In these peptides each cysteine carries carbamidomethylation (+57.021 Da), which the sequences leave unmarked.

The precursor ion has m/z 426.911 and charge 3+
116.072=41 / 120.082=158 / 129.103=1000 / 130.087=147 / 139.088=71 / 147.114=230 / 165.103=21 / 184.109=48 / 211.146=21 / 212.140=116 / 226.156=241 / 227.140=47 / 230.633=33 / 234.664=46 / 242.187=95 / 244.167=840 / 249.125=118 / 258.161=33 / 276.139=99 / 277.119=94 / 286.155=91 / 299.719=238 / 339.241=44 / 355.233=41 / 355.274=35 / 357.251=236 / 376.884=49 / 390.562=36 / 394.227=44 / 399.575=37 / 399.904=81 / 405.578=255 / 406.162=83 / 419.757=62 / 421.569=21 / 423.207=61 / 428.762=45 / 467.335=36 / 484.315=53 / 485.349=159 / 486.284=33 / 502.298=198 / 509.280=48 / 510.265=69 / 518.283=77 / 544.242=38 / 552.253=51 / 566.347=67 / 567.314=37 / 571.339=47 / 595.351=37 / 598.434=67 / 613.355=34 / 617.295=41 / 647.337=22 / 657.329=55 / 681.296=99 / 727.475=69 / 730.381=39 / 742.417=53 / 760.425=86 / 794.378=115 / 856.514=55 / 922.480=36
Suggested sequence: M(ox)KFEELKIPK
P(correct): 99%
Modified residues: oxidation on M1 | Theoretical neutral mass: 1277.7053 Da | Matched intensity: 83% | Backbone bonds with an ion: 9 of 9 | Protein: Ubiquitin domain-containing protein 2 (UBTD2, Q8WUN7) | Residues: 205-214 | Species: Homo sapiens
Identified fragments:
116.072=41 = ? / 120.082=158 = Imm-F / 129.103=1000 = y1-H2O / 130.087=147 = y1-NH3 / 139.088=71 = ? / 147.114=230 = y1 / 165.103=21 = ? / 184.109=48 = ? / 211.146=21 = IP internal / 212.140=116 = b2-CH4SO / 226.156=241 = y2-H2O / 227.140=47 = y2-NH3 / 230.633=33 = ? / 234.664=46 = y4-NH3++ / 242.187=95 = LK internal / 244.167=840 = y2 / 249.125=118 = FE-CO internal / 258.161=33 = ? / 276.139=99 = b2 / 277.119=94 = FE internal / 286.155=91 = ? / 299.719=238 = y5++ / 339.241=44 = y3-H2O / 355.233=41 = y6-H2O++ / 355.274=35 = LKI internal / 357.251=236 = y3 / 376.884=49 = ? / 390.562=36 = ? / 394.227=44 = ? / 399.575=37 = ? / 399.904=81 = ? / 405.578=255 = precursor-CH4SO+++ / 406.162=83 = FEE internal / 419.757=62 = y7-H2O++ / 421.569=21 = ? / 423.207=61 = b3 / 428.762=45 = y7++ / 467.335=36 = y4-H2O / 484.315=53 = ELKI internal / 485.349=159 = y4 / 486.284=33 = ? / 502.298=198 = y8++ / 509.280=48 = b8-H2O++ / 510.265=69 = ? / 518.283=77 = b8++ / 544.242=38 = ? / 552.253=51 = b4 / 566.347=67 = y9++ / 567.314=37 = ? / 571.339=47 = ? / 595.351=37 = ? / 598.434=67 = y5 / 613.355=34 = ? / 617.295=41 = b5-CH4SO / 647.337=22 = ? / 657.329=55 = ? / 681.296=99 = b5 / 727.475=69 = y6 / 730.381=39 = b6-CH4SO / 742.417=53 = ? / 760.425=86 = ? / 794.378=115 = b6 / 856.514=55 = y7 / 922.480=36 = b7

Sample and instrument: Sample origin: Homo sapiens. Digested with trypsin. The fragments were produced by HCD.